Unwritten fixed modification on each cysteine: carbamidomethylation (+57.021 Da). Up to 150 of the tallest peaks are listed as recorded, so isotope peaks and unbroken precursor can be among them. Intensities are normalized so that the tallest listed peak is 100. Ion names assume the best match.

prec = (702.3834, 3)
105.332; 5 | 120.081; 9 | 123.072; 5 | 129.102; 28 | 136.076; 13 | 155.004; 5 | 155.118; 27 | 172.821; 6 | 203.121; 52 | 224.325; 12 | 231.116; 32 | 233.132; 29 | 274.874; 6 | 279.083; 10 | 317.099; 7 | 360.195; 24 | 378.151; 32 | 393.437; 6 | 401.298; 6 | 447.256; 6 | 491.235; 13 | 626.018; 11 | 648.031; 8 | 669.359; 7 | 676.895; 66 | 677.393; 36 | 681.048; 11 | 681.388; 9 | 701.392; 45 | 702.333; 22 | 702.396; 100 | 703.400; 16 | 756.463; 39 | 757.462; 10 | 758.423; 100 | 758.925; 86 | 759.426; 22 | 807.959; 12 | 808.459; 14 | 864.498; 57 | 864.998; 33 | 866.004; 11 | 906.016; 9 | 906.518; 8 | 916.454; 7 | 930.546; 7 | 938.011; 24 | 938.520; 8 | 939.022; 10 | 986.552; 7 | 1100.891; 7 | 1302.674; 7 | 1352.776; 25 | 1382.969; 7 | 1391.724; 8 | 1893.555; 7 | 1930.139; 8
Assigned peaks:
447.256: y4
756.463: y7 +PVL
1352.776: y12
676.895: y12^2+
758.423: y13^2+ +Y
807.959: y14^2+ +V
864.498: y15^2+ +L
938.011: y16^2+ +M[Oxidation]
669.359: y17^3+ +M
231.116: b2 +VM
378.151: b3 +M[Oxidation]
491.235: b4 +L
129.102: y1-H2O
906.016: y16-CH4SO^2+
203.121: a2
681.048: precursor-CH4SO^3+
279.083: internal MM[Oxidation]
360.195: internal M[Oxidation]LV
136.076: Imm-Y
677.393: y12^2+ 13C
681.388: precursor-CH4SO^3+ 13C
757.462: y7 13C
758.925: y13^2+ 13C
759.426: y13^2+ 13C2
808.459: y14^2+ 13C
864.998: y15^2+ 13C
906.518: y16-CH4SO^2+ 13C
938.520: y16^2+ 13C
939.022: y16^2+ 13C2
Best candidate: VMM[Oxidation]LVYPEELKPVLTQAK, high, 90%
Modified residues: oxidation on M3
Elemental formula: C96H161N21O27S2
Monoisotopic mass: 2104.1312 Da
Mass error: -1.4 ppm
Protein: Telomere-associated protein RIF1 (RIF1, Q5UIP0)
Taxon: Homo sapiens
Measured neutral mass: 2104.128 Da
Stretches of unproven order: P7-K11, P12-L14, T15-K18

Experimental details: Organism: Homo sapiens. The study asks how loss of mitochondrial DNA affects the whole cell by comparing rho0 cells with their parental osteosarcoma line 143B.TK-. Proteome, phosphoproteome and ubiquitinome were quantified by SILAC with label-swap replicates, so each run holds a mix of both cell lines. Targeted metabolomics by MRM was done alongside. The sample: material: cells; strain: 143B.TK- and its rho0 derivative (mixed); method: SILAC labelling, Q Exactive; silac mix: rho0 cells versus parental 143B.TK- cells. Peptides were produced with trypsin as the protease. The method of fragmentation was HCD.